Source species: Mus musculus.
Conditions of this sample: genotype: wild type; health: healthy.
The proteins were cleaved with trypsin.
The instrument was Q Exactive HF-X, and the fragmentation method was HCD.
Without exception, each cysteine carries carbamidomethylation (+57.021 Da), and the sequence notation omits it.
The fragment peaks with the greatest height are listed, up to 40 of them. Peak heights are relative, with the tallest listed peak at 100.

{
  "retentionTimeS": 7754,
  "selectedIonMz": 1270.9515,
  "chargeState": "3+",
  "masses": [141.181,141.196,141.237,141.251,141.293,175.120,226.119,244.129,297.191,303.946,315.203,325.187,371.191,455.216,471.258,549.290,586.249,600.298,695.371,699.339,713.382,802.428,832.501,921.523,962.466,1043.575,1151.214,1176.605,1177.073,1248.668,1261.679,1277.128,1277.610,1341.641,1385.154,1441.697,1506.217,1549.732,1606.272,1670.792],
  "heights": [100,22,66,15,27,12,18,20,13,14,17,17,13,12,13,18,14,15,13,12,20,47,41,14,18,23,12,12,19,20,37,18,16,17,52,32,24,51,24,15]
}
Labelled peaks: b3-H2O = 226.12; b3 = 244.13; y3-H2O = 315.20; b4-H2O = 325.19; int QEL = 371.19; b5 = 471.26; y5 = 549.29; b6 = 600.30; b7-H2O = 695.37; b7 = 713.38; y8 = 802.43; y9 = 962.47; y11 = 1176.61; y21^2 = 1177.07; y23^2 = 1277.13; y24^2 = 1341.64; y25^2 = 1385.15; y26^2 = 1441.70; y27^2 = 1506.22; y28^2 = 1549.73; y29^2 = 1606.27; y30^2 = 1670.79
Interpretation: VGSVQELSELSETVLETLHDAMHETLCPGVTDVSK
Confidence: 90%
Mods: only the fixed ones
Molecular formula: C161H264N42O60S2
Intensity explained: 51%
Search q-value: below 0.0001
Species: Mus musculus
Order taken from the database: V1-S3, V4-Q5, T13-V14, L15-E24, T25-L26, P28-V30, T31-K35